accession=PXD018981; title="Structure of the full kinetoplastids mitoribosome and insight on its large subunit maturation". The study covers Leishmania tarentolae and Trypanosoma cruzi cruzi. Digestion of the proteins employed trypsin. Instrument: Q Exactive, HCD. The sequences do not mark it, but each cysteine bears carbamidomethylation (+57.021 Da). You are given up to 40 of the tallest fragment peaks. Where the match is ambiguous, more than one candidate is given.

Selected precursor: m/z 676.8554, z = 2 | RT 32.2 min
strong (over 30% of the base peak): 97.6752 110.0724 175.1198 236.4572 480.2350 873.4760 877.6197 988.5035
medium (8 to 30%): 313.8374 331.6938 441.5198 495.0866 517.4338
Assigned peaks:
175.1198  y1 +R
873.4760  y8
988.5035  y9 +D
480.2350  b4
110.0724  immonium H
Proposed sequence: RAHDAELGVQTR (prob. 90%)
Error: +0.4 ppm
Explained intensity: 45%
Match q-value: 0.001
Protein: Dnaj-like protein (LtaPh_3011400, A0A640KMY6)
Residues: 131-142
Observed mass: 1351.696 Da